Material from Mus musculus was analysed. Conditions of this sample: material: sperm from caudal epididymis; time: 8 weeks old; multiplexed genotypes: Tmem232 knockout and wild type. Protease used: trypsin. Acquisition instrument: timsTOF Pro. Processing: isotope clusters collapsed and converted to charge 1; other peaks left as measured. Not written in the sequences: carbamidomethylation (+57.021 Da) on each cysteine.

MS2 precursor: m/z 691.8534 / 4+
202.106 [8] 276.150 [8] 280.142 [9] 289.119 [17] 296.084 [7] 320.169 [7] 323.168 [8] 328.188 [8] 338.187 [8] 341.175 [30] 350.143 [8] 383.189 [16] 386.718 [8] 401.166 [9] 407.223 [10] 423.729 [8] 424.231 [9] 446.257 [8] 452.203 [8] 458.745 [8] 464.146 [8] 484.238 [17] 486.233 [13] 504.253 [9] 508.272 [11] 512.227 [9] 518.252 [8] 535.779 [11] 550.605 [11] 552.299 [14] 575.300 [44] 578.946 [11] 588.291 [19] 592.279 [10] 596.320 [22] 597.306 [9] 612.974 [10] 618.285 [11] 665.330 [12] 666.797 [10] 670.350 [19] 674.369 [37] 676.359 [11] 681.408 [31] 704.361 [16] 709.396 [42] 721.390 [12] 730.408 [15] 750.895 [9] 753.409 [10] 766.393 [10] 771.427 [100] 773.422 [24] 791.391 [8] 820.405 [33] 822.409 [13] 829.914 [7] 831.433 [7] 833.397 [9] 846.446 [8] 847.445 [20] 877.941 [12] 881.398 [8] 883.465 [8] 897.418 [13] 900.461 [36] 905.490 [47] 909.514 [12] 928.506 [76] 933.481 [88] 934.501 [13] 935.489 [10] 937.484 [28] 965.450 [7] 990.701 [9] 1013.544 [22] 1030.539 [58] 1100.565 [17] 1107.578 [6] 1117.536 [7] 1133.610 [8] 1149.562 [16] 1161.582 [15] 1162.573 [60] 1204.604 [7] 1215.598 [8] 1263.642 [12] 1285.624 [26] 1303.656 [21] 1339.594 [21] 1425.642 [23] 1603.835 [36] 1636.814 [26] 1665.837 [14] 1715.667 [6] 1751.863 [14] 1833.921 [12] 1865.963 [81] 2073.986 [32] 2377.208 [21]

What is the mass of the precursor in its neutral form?
2763.384 Da. Working: subtract the proton mass 1.00728 from the m/z, then multiply by 4.

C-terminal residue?
Lysine, written K.

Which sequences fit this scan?
SHLGRPDGIPMPDKYSLEPVADELK - secure

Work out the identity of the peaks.
| m/z | ion |
|---|---|
| 575.300 | y5 |
| 674.369 | y6 |
| 771.427 | y7 |
| 900.461 | y8 |
| 1013.544 | y9 |
| 1100.565 | y10 |
| 1263.642 | y11 |
| 1603.835 | y14 |
| 847.445 | y23^3+ |
| 338.187 | b3 |
| 820.405 | b8 |
| 933.481 | b9 |
| 1030.539 | b10 |
| 1161.582 | b11 |
| 1751.863 | b16 |
| 665.330 | b18^3+ |
| 753.409 | y7-H2O |
| 320.169 | b3-H2O |
| 2073.986 | b19-NH3 |
| 905.490 | a9 |
| 383.189 | PDGI internal |
| 704.361 | PDKYSL internal |